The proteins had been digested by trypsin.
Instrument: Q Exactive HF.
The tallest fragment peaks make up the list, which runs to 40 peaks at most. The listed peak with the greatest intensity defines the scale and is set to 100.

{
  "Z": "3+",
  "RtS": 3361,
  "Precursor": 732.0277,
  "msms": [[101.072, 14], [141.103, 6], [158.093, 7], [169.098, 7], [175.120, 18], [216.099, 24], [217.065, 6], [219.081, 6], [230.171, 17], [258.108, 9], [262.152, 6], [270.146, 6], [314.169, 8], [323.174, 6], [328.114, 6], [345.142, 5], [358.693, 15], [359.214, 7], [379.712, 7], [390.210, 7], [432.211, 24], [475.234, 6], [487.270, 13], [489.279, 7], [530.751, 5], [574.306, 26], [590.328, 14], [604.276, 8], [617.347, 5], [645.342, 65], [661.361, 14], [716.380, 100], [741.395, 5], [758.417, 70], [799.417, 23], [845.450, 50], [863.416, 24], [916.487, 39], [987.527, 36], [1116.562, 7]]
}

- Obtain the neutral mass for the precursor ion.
  M = (m/z − 1.00728) × 3 = 2193.061 Da.

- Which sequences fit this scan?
  [TMT6plex]-EQSAAM[Oxidation]SQEAASPATVQSR
How sure: almost certain

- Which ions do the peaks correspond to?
  b5+ at 716.380, y7+ at 758.417, b4+ at 645.342, y8+ at 845.450, y9+ at 916.487, y10+ at 987.527, b3+ at 574.306, int. QS at 216.099, b6+ at 863.416, b6-CH4SO+ at 799.417, y1+ at 175.120, tag ion at 230.171, Imm-Q at 101.072, y6+ at 661.361, y5+ at 590.328, b2+ at 487.270, int. QE at 258.108, int. PA at 169.098, y7++ at 379.712, y11+ at 1116.562, b1+ at 359.214, y1-NH3+ at 158.093, y3+ at 390.210, y4+ at 489.279, int. PAT at 270.146, int. AM[Oxidation] at 219.081, int. PA-CO at 141.103, y2+ at 262.152, y7-NH3+ at 741.395, a4+ at 617.347, int. SQE at 345.142

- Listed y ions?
  y1, y2, y3, y4, y5, y6, y7, y8, y9, y10 and y11.

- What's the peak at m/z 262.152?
  m/z 262.152 is labelled y2+, which refers to the last 2 residues (SR), charge 1+.